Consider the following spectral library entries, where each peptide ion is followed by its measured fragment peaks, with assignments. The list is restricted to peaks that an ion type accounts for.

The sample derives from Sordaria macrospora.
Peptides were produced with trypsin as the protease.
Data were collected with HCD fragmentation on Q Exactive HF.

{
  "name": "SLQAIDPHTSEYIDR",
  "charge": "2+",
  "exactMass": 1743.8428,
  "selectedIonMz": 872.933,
  "x": [173.129,175.120,200.103,201.123,235.119,239.115,242.150,313.188,329.182,382.209,400.220,403.227,428.215,485.308,510.744,513.302,559.262,566.293,764.352,782.364,883.421,1020.473,1099.506,1117.529,1215.525,1232.545,1345.616,1416.670],
  "intensity": [28,19,12,15,18,2,2,3,42,3,38,2,8,2,2,8,2,8,2,11,20,2,3,100,3,27,9,9],
  "ann": ["a2","y1","internal QA","b2","internal PH","internal HT","internal LQ","internal LQA","b3","b4-H2O","b4","y3","internal QAID","a5","y8++","b5","y9++","y4","y6-H2O","y6","y7","y8","y9-H2O","y9","y10-NH3","y10","y11","y12"]
}
Probability: 0.99

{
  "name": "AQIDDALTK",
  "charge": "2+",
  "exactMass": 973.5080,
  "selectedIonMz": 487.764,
  "x": [74.061,84.045,84.082,86.097,129.102,130.086,147.113,183.076,200.103,248.161,302.099,344.147,361.245,415.184,432.280,547.308,662.332,775.419],
  "intensity": [3,5,14,100,12,6,15,18,28,15,11,4,3,6,4,4,6,15],
  "ann": ["immonium T","immonium Q-NH3","immonium K-NH3","immonium L/I","y1-H2O","y1-NH3","y1","b2-NH3","b2","y2","internal DDA","internal IDD","y3","internal IDDA","y4","y5","y6","y7"]
}
Probability: 0.99